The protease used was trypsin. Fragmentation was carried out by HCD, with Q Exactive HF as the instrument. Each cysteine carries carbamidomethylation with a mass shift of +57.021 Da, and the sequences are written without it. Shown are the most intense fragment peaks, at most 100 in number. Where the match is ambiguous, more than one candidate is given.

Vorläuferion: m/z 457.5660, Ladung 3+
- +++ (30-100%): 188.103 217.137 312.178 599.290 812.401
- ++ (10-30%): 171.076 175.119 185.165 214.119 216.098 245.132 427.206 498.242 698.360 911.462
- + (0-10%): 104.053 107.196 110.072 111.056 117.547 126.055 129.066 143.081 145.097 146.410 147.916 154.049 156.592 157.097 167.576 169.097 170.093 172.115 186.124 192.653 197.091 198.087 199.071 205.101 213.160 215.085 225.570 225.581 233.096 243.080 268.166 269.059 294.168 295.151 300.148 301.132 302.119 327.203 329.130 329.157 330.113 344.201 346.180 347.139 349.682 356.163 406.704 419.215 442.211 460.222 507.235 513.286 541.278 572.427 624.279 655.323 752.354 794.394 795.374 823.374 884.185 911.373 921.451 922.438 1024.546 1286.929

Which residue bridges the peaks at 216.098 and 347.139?
The difference is 131.041, which corresponds to methionine (M), residue mass 131.040.

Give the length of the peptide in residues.
Peptide length = 12 residues.

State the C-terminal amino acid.
Arginine, R.

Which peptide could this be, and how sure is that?
NTMLVNVTADHR - high, 99%

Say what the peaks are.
{"y1": 175.12, "y2": 312.18, "y2^2": 156.59, "y3": 427.21, "y4": 498.24, "y5": 599.29, "y5^2": 300.15, "y6": 698.36, "y6^2": 349.68, "y7": 812.40, "y7^2": 406.70, "y8": 911.46, "y9": 1024.55, "b2": 216.10, "b3": 347.14, "b4": 460.22, "y2-H2O": 294.17, "y2-NH3": 295.15, "y3-H2O^2": 205.10, "y7-H2O": 794.39, "y7-NH3": 795.37, "b2-H2O": 198.09, "b2-NH3": 199.07, "b3-H2O": 329.13, "b3-NH3": 330.11, "b4-H2O": 442.21, "b5-H2O": 541.28, "b6-H2O": 655.32, "a2": 188.10, "int LV-CO": 185.17, "int VN-CO": 186.12, "int LV": 213.16, "int VN": 214.12, "int TM-H2O": 215.09, "int ML-CO": 217.14, "int TM": 233.10, "int ML": 245.13, "int LVN": 327.20, "int MLV": 344.20, "int TML": 346.18, "immonium M": 104.05, "immonium H": 110.07}

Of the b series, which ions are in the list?
b2, b3 and b4.

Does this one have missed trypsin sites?
The peptide contains none.

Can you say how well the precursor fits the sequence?
Since the calculated m/z is 457.5664, the error works out to -0.8 ppm.